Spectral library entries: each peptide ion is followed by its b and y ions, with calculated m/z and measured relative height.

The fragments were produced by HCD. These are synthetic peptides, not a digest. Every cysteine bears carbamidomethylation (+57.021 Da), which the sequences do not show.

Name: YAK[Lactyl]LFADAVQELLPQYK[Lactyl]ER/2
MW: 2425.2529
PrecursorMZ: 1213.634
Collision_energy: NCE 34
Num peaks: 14
175.119 313 y1
435.224 587 b3
504.278 99 y3
548.308 75 b4
667.341 80 y4
892.452 999 y6
1005.536 237 y7
1118.620 147 y8
1247.663 88 y9
1375.722 254 y10
1474.790 127 y11
1545.827 125 y12
1660.854 126 y13
1731.891 163 y14

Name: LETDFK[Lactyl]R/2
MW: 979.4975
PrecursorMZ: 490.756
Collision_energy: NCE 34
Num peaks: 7
175.119 584 y1
243.134 275 b2
375.235 119 y2
522.303 413 y3
637.330 218 y4
738.378 999 y5
867.421 271 y6

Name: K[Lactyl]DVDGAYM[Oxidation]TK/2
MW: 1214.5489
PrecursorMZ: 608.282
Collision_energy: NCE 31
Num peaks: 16
147.113 398 y1
248.160 250 y2
316.150 999 b2
395.196 350 y3
401.176 12 y7(2+)
415.219 567 b3
530.246 175 b4
558.259 158 y4
587.267 79 b5
629.296 108 y5
658.304 11 b6
686.318 525 y6
801.345 431 y7
821.368 37 b7
900.413 394 y8
1015.440 310 y9

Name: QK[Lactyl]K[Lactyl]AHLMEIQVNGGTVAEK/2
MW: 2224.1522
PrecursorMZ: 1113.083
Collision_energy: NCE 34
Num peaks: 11
147.113 752 y1
276.155 703 y2
329.182 734 b2
347.193 927 y3
446.261 342 y4
529.298 705 b3
604.330 348 y6
661.352 321 y7
737.394 454 b5
775.394 999 y8
1002.521 396 y10

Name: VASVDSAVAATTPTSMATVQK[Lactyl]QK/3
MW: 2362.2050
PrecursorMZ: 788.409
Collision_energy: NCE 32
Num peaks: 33
138.089 4 y2(2+)
147.113 380 y1
171.113 999 b2
258.145 586 b3
275.171 134 y2
351.711 67 y5(2+)
357.213 173 b4
472.240 197 b5
475.287 481 y3
559.272 96 b6
597.313 55 y10(2+)
603.346 615 y4
630.309 444 b7
645.840 397 y11(2+)
696.364 122 y12(2+)
702.414 249 y5
729.378 395 b8
782.406 145 y14(2+)
800.415 314 b9
803.462 677 y6
867.459 828 y16(2+)
874.499 574 y7
972.500 63 b11
1005.540 319 y8
1053.541 8 y20(2+)
1092.572 324 y9
1193.620 151 y10
1290.672 813 y11
1358.680 6 b15
1391.720 95 y12
1563.805 20 y14
1634.842 7 y15
1733.910 14 y16

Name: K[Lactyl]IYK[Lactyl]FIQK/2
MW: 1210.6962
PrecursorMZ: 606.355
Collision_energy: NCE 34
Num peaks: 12
147.113 244 y1
275.171 170 y2
314.207 189 b2
388.255 174 y3
449.755 29 y6(2+)
477.271 186 b3
535.324 267 y4
677.387 89 b4
735.440 242 y5
824.455 106 b5
898.503 999 y6
1011.587 223 y7

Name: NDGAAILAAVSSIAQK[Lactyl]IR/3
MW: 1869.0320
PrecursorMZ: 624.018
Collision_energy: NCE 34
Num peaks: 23
175.119 282 y1
230.077 243 b2
287.099 140 b3
288.203 184 y2
344.211 17 y5(2+)
358.136 91 b4
400.753 27 y6(2+)
429.173 119 b5
488.319 179 y3
542.257 122 b6
616.378 396 y4
655.341 110 b7
687.415 999 y5
726.378 130 b8
797.415 154 b9
800.499 292 y6
887.531 390 y7
896.484 51 b10
974.563 780 y8
1073.631 172 y9
1144.668 125 y10
1215.706 107 y11
1328.790 37 y12

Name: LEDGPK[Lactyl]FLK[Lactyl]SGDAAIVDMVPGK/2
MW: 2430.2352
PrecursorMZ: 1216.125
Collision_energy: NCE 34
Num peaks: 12
147.113 214 y1
204.134 158 y2
243.134 117 b2
301.187 999 y3
358.161 40 b3
400.255 80 y4
646.323 56 y6
745.391 63 y7
972.504 35 b8
1000.550 39 y10
1259.630 39 y13
1259.652 39 b10

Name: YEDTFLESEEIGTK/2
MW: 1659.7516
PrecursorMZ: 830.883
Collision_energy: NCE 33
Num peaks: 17
147.113 213 y1
248.160 77 y2
293.113 660 b2
305.182 609 y3
408.140 479 b3
418.266 439 y4
509.188 161 b4
547.309 229 y5
656.256 52 b5
676.351 148 y6
763.383 729 y7
769.340 67 b6
892.426 795 y8
1005.510 999 y9
1152.578 450 y10
1253.626 187 y11
1368.653 392 y12